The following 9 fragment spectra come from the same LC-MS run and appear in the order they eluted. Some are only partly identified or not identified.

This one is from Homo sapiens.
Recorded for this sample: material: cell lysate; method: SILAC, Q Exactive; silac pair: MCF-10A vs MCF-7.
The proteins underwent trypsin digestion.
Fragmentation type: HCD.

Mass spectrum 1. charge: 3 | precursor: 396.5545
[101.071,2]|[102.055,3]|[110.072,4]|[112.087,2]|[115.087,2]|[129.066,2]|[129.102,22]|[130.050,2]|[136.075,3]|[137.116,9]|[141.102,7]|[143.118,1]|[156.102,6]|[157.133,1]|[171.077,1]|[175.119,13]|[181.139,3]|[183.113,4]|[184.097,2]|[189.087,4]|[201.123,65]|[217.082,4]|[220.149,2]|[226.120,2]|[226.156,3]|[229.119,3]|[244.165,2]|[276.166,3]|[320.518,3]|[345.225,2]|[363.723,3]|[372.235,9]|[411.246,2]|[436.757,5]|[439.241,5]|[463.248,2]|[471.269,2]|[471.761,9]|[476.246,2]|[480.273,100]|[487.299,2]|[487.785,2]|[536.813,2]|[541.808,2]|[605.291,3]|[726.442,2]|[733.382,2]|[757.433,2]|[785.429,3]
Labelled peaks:
y8^2	480.27
a2	201.12
y1	175.12
y8-NH3^2	471.76
y6^2	372.24
y7^2	436.76
internal-SE-CO	189.09
internal-SE	217.08
b2	229.12
immonium E	102.06
y6-NH3^2	363.72
y8^3	320.52
y9^2	536.81
y8-H2O^2	471.27
y3	345.23
immonium R-NH3	112.09
y6-NH3	726.44
Candidates:
1. DISENKRAVR: 70%
2. DISQ(+0.98)NKRAVR: 20%
Observed mass: 1186.642 Da

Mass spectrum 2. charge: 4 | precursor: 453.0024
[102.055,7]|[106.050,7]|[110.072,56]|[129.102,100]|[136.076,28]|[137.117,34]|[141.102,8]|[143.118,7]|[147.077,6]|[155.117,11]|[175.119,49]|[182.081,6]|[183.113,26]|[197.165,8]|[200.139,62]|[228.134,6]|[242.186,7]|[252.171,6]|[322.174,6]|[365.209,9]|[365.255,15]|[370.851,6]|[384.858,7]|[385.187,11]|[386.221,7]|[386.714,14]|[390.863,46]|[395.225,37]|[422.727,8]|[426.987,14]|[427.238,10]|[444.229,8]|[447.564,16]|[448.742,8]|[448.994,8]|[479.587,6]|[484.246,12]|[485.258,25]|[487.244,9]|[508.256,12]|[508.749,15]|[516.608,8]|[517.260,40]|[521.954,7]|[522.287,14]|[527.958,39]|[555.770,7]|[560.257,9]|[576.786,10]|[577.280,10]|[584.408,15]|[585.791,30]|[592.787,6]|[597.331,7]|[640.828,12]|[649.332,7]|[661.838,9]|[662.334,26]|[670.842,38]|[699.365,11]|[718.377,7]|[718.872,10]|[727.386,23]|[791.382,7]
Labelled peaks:
a2	200.14
immonium H	110.07
y1	175.12
y9^3	390.86
y8^2	517.26
y13^3	527.96
y11^2	670.84
y6^2	395.23
y9^2	585.79
y11-NH3^2	662.33
y12^3	485.26
y12^2	727.39
y11^3	447.56
y8-NH3^2	508.75
y6-NH3^2	386.71
y8-H2O^2	508.26
y9-H2O^2	576.79
y9-NH3^2	577.28
y12-NH3^2	718.87
b12^2	661.84
prec-NH3^4+i	448.99
prec-NH3^4	448.74
y7-NH3^2	444.23
immonium E	102.06
y12-H2O^2	718.38
y6-H2O^2	386.22
internal-LK	242.19
b2	228.13
Candidates:
1. NLKLGIHEDSTNRRR: 99%
Formula: C74H129N29O24
Calculated mass: 1807.9765 Da
Backbone bonds with an ion: 8 of 14
Protein match: Heat shock protein HSP 90-beta (HSP90AB1, P08238)
Location: 436-450
Taxon: Homo sapiens
Observed mass: 1807.980 Da
Residues whose order the peaks leave open: N1-L2, G5-I6, E8-D9, S10-N12

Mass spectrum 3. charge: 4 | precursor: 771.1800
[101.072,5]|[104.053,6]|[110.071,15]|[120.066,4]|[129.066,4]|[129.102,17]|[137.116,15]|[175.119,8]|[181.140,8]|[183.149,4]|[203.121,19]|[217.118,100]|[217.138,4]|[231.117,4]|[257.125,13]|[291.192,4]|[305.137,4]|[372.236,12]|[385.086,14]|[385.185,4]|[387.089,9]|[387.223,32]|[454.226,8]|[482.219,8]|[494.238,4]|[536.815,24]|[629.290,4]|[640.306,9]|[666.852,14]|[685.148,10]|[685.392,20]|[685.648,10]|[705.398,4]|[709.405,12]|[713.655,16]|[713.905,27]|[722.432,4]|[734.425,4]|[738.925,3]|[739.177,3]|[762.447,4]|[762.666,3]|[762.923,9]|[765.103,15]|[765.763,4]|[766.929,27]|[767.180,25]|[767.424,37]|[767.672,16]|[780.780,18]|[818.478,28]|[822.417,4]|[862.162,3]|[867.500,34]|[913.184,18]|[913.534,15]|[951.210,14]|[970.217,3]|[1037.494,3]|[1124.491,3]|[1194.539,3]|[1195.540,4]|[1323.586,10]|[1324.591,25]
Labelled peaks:
prec-NH3^4+2i	767.42
y21^3	867.50
y20^3	818.48
prec-NH3^4	766.93
y12-NH3^2	713.91
prec-NH3^4+i	767.18
y9^2	536.82
a2	203.12
y19^3	780.78
y22^3	913.18
y23^4	713.66
prec-NH3^4+3i	767.67
immonium H	110.07
y23^3	951.21
y6^2	372.24
y22^4	685.15
b4	482.22
y1	175.12
a4	454.23
immonium M	104.05
b5	629.29
y12^2	722.43
b2	231.12
Candidates:
1. MVNHFIAEFKRKHKKDISENKRAVR: 90%
Formula: C136H225N45O35S
Calculated mass: 3080.6930 Da
Backbone bonds with an ion: 9 of 24
Protein match: Heat shock cognate 71 kDa protein (HSPA8, P11142)
Location: 237-261
Taxon: Homo sapiens
Observed mass: 3080.691 Da
Residues whose order the peaks leave open: M1-V2, A7-H13, K14-D16, I17-E19, N20-V24

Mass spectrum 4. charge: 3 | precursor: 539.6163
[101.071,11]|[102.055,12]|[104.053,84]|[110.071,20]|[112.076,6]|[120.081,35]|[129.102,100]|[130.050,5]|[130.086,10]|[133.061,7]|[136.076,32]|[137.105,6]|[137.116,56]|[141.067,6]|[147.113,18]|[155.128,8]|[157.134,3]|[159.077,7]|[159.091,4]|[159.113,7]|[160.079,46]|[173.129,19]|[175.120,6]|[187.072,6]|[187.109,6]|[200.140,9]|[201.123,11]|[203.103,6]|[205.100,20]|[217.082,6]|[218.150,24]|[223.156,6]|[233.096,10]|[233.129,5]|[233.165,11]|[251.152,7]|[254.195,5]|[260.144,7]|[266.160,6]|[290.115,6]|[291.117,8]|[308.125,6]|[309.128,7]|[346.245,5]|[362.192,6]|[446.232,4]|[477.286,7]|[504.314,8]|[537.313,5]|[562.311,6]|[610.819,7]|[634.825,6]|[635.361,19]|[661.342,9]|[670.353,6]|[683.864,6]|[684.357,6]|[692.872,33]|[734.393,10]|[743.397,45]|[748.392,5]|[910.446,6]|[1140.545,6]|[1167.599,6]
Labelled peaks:
y1-H2O	129.10
immonium M	104.05
y12^2	743.40
immonium F	120.08
y11^2	692.87
y2	218.15
a2	205.10
y10^2	635.36
y1	147.11
y2-NH3	201.12
y12-H2O^2	734.39
y1-NH3	130.09
b2	233.10
y2-H2O	200.14
y8^2	504.31
y4	477.29
y11-NH3^2	684.36
b9	1140.55
y11-H2O^2	683.86
y3	346.25
Candidates:
1. MTDFDRFKVMKAK: 99%
Formula: C72H117N19O19S2
Calculated mass: 1615.8215 Da
Backbone bonds with an ion: 8 of 12
Protein match: Large ribosomal subunit protein eL14 (RPL14, P50914)
Location: 104-116
Taxon: Homo sapiens
Observed mass: 1615.827 Da
Residues whose order the peaks leave open: F4-D5, R6-V9

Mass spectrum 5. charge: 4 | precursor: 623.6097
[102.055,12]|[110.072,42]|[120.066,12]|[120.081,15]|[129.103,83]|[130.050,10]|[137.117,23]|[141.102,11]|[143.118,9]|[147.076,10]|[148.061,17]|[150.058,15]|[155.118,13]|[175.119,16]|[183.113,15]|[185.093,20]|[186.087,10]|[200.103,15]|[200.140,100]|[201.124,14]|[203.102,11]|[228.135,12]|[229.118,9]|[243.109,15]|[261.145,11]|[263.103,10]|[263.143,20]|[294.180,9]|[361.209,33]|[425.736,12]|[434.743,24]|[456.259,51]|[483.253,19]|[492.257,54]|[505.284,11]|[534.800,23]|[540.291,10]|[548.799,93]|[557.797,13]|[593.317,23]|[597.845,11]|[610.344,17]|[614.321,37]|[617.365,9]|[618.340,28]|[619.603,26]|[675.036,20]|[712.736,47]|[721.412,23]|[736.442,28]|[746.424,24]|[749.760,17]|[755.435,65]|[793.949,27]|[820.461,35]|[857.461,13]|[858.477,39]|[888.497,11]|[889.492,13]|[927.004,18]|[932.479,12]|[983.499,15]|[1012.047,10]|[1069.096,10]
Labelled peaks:
a2	200.14
y19^3	755.44
y18^3	712.74
immonium H	110.07
y14^2	858.48
y12^2	736.44
y15^3	618.34
y13^2	793.95
y18^4	534.80
y17^3	675.04
y15^2	927.00
y1	175.12
immonium E	102.06
b2	228.14
b8-NH3	888.50
y5	617.37
Candidates:
1. NIKLGIHEDSQNRKKLSELLR: 90%
Formula: C107H187N35O33
Calculated mass: 2490.4031 Da
Backbone bonds with an ion: 9 of 20
Protein match: Heat shock protein HSP 90-alpha (HSP90AA1, P07900)
Location: 444-464
Taxon: Homo sapiens
Observed mass: 2490.410 Da
Residues whose order the peaks leave open: N1-I2, G5-I6, S10-L16, S17-L20

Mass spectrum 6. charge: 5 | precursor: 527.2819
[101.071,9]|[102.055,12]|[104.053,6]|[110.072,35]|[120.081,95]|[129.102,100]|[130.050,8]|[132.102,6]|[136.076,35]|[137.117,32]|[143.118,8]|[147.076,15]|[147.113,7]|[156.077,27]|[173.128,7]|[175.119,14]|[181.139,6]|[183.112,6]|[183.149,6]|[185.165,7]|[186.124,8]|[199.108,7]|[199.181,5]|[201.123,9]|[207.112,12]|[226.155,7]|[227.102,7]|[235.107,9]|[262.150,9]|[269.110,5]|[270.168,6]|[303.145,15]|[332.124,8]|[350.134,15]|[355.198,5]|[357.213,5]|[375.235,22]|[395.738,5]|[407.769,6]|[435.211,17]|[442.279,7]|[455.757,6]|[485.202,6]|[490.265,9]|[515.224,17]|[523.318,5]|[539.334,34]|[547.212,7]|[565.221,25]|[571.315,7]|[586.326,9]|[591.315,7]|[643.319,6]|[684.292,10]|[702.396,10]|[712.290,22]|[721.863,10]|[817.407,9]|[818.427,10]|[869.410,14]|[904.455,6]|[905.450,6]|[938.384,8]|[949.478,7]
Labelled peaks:
immonium H	110.07
immonium Y	136.08
y3	375.24
y1	175.12
y7	818.43
y12^2	721.86
y4	490.27
y2	262.15
y5	591.32
y8	949.48
b2-NH3	183.11
immonium M	104.05
Candidates:
1. KAASLKSNYNLPMHKMINTDLSR: 90%
Formula: C113H190N34O34S2
Calculated mass: 2631.3625 Da
Backbone bonds with an ion: 8 of 22
Protein match: Large ribosomal subunit protein uL4 (RPL4, P36578)
Location: 269-291
Taxon: Homo sapiens
Observed mass: 2631.373 Da
Residues whose order the peaks leave open: K1-L11, P12-K15, I17-N18

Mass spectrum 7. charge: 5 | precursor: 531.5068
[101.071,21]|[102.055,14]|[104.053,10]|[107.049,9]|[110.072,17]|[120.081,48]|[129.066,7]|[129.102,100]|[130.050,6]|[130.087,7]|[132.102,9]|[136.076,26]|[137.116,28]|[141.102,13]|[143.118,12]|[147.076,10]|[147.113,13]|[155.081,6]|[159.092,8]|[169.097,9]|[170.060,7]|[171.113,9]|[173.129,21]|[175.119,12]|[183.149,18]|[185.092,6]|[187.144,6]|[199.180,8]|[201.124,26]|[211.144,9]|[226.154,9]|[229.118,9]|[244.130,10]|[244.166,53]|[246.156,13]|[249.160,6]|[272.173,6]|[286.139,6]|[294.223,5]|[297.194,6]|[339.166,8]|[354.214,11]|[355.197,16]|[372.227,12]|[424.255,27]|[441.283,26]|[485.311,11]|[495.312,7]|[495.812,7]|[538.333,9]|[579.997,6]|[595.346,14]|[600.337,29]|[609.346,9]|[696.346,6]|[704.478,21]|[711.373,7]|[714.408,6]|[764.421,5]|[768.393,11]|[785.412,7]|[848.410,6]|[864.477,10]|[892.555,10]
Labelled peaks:
y1-H2O	129.10
y2	244.17
immonium F	120.08
y5	600.34
b4-NH3	424.26
b4	441.28
immonium Q	101.07
y3-NH3	355.20
immonium E	102.06
y1	147.11
y3	372.23
y7-NH3	768.39
y4	485.31
y3-H2O	354.21
b5	538.33
y2-H2O	226.15
b2-NH3	211.14
y6-NH3	711.37
y7	785.41
y1-NH3	130.09
Candidates:
1. KVVNPLFEKRPKNFGIGQDIQPK selected as M+1: 85%
Formula: C122H198N34O32
Calculated mass: 2651.4911 Da
Backbone bonds with an ion: 8 of 22
Protein match: Large ribosomal subunit protein eL8 (RPL7A, P62424)
Location: 26-48
Taxon: Homo sapiens
Observed mass: 2652.498 Da (M+1 peak)
Residues whose order the peaks leave open: K1-N4, L6-I16, G17-Q18

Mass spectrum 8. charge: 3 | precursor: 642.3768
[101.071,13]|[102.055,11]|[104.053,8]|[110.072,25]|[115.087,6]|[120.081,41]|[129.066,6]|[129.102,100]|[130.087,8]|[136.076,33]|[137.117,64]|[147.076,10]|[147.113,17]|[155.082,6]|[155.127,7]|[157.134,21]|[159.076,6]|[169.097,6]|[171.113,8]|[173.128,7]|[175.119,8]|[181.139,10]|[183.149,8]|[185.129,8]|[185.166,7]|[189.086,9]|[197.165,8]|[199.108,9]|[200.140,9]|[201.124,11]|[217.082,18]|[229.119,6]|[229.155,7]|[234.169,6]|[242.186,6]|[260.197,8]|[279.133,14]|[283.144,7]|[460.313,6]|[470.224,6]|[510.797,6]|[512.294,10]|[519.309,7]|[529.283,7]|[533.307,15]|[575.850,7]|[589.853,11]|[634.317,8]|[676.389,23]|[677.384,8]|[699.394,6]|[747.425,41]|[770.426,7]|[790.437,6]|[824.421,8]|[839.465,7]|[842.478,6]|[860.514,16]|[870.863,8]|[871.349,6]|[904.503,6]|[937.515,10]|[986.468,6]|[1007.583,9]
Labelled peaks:
y1-H2O	129.10
y7	747.43
immonium F	120.08
immonium Y	136.08
y6	676.39
y1	147.11
y8	860.51
b9^2	533.31
b10^2	589.85
immonium E	102.06
y9	1007.58
y2	260.20
y1-NH3	130.09
y4	460.31
y15^2	842.48
b2	242.19
Candidates:
1. KLAKKYDAFLASESLIK: 99%
Formula: C90H149N21O25
Calculated mass: 1924.1033 Da
Backbone bonds with an ion: 8 of 16
Protein match: Large ribosomal subunit protein uL1 (RPL10A, P62906)
Location: 102-118
Taxon: Homo sapiens
Observed mass: 1924.109 Da
Residues whose order the peaks leave open: K1-L2, A3-A8, S12-E13, S14-L15

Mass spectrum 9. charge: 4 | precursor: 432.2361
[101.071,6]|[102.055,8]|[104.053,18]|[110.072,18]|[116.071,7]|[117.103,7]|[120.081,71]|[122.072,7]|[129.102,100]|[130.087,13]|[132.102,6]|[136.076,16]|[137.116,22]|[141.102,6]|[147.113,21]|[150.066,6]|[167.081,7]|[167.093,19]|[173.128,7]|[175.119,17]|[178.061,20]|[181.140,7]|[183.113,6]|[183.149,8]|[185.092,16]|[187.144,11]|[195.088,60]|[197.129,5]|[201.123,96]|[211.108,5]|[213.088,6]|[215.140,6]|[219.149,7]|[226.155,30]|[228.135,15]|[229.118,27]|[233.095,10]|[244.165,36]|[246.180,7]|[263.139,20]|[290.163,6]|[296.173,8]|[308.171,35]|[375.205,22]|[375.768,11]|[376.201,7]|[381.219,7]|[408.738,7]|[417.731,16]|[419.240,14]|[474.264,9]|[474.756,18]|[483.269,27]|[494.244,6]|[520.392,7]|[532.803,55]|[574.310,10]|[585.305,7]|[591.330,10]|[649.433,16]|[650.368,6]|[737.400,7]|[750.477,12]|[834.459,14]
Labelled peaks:
y1-H2O	129.10
immonium F	120.08
b2	195.09
y2	244.17
b3	308.17
y2-H2O	226.16
y3	375.21
y1	147.11
a2	167.09
immonium H	110.07
immonium M	104.05
y7^2	417.73
y7	834.46
y1-NH3	130.09
immonium E	102.06
y6	737.40
b7^2	381.22
internal-PKVEM	585.31
b3-H2O	290.16
internal-SFKM	494.24
y5	650.37
Candidates:
1. GHLPKVEMPSFKMPK: 70%
2. GHLPKVQ(+0.98)MPSFKMPK: 20%
Observed mass: 1724.915 Da